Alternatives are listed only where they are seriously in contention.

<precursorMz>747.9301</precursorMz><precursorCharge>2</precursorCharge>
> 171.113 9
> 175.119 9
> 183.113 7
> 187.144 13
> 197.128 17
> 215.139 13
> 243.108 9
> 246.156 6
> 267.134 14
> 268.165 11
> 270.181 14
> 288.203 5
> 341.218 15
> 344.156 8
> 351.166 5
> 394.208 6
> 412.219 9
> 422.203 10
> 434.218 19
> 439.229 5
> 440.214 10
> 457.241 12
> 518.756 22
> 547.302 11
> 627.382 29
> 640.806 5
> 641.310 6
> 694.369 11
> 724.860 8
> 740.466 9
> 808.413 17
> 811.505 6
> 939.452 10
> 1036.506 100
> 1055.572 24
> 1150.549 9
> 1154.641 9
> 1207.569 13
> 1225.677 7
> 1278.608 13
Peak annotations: 175.119 y1; 288.203 y2; 627.382 y5; 740.466 y6; 811.505 y7; 1055.572 y9; 1154.641 y10; 1225.677 y11; 171.113 b2; 270.181 b3; 341.218 b4
Proposed sequence: GIVAVDEAIPLELR
How sure: confident
Modifications: none
Theoretical neutral mass: 1493.8453 Da
Intensity explained: 25%
Cleavages seen: 9 of 13
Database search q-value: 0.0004
From protein: Phycobilisome 32.1 kDa linker polypeptide, phycocyanin-associated, rod 2 (cpcC2, P73204)
Position in protein: 11-24
Measured neutral mass: 1493.846 Da

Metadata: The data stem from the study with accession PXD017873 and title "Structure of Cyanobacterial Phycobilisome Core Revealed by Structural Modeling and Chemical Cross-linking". The sample material stems from Synechocystis sp. PCC 6803 substr. GT-S. The study aims to model the structure of the cyanobacterial phycobilisome core and its coupling to the photosystems. Isolated phycobilisome core preparations were cross-linked with an isotope-coded cross-linker, and the cross-links were identified by mass spectrometry. The cross-link restraints were combined with homology modeling. Sample conditions: treatment: BS3 chemical cross-linking. Protein cleavage by trypsin. MS used: Q Exactive HF.